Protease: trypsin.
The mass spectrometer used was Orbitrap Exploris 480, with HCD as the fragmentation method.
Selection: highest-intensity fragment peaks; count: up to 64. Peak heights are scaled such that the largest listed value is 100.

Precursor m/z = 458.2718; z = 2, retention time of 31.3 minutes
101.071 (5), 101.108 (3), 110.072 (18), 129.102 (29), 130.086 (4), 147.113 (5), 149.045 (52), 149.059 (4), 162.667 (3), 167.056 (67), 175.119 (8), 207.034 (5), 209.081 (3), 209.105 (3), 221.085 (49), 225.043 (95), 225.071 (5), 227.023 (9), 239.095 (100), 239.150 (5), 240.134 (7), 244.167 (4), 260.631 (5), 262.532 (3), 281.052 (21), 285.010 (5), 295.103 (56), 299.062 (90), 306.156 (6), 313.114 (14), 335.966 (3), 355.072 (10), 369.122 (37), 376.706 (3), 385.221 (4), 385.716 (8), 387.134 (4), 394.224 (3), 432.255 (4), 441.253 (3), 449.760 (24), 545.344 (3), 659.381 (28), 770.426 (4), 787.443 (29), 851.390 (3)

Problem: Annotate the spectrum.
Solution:
ion	m/z
y1 +R	175.119
y3 +KE	432.255
y4 +I	545.344
y5 +N	659.381
y6 +Q	787.443
y6 2+	394.224
y6-NH3	770.426
y6-H2O 2+	385.221
y6-NH3 2+	385.716
b2-H2O	239.150
b2-NH3	240.134
a1	101.108
precursor-NH3 2+	449.760
imm Q	101.071

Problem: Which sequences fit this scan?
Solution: KQNIKER 0.99

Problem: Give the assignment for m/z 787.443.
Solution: The ion at m/z 787.443 is y6, corresponding to the last 6 residues (QNIKER), charge 1+.

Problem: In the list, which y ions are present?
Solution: y1, y3, y4, y5 and y6.

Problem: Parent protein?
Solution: Aminopeptidase P family protein (DXD03_04185, A0A3E4NMX0, Bacteroides xylanisolvens), residues 2 to 8; the same sequence is also encoded elsewhere (other genes: 1).